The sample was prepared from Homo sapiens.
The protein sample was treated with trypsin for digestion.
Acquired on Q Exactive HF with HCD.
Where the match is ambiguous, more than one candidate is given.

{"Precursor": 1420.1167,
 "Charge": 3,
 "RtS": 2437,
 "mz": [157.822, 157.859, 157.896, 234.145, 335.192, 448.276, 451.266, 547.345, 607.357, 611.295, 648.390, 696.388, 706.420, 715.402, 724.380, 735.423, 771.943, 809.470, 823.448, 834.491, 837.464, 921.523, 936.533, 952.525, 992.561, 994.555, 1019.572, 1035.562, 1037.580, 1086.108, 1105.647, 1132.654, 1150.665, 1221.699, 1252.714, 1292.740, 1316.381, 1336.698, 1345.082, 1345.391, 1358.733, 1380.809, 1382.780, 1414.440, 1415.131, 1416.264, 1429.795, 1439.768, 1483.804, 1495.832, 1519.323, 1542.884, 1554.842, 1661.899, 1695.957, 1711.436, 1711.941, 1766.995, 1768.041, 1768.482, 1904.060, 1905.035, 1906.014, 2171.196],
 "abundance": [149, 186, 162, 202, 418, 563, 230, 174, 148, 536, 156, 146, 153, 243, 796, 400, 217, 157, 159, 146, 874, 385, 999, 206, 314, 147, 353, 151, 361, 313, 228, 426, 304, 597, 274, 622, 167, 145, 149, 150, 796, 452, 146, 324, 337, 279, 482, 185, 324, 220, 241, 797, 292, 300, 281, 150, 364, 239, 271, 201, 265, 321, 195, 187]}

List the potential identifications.
LLSHC[Carbamidomethyl]LLVTLAAHLPAEFTPAVHASLDKFLASVSTVLTSK [0.99]

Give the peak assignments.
[(234.15, "y2"), (335.19, "y3"), (448.28, "y4"), (547.35, "y5"), (648.39, "y6"), (735.42, "y7"), (834.49, "y8"), (921.52, "y9"), (992.56, "y10"), (1105.65, "y11"), (1252.71, "y12"), (1380.81, "y13"), (1495.83, "y14"), (1695.96, "y16"), (1767.00, "y17"), (1904.06, "y18"), (952.53, "y18 2+"), (2171.20, "y21"), (1086.11, "y21 2+"), (1358.73, "y26 2+"), (1483.80, "y28 2+"), (1519.32, "y29 2+"), (1554.84, "y30 2+"), (1661.90, "y32 2+"), (1711.44, "y33 2+"), (451.27, "b4"), (611.30, "b5"), (724.38, "b6"), (837.46, "b7"), (936.53, "b8"), (1037.58, "b9"), (1150.67, "b10"), (1221.70, "b11"), (1292.74, "b12"), (1429.80, "b13"), (715.40, "b13 2+"), (1542.88, "b14"), (771.94, "b14 2+"), (1439.77, "b27 2+"), (1019.57, "b9-H2O"), (1132.65, "b10-H2O"), (1035.56, "b19-H2O 2+"), (696.39, "a6"), (809.47, "a7"), (1414.44, "p-NH3 3+"), (1711.94, "y33 2+ iso1")]

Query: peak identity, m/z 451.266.
m/z 451.266: b4, the first 4 residues (LLSH), charge 1+.

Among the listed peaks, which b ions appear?
b4, b5, b6, b7, b8, b9, b10, b11, b12, b13, b14 and b27.

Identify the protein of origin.
Hemoglobin subunit alpha (HBA1, P69905), residues 101 to 140.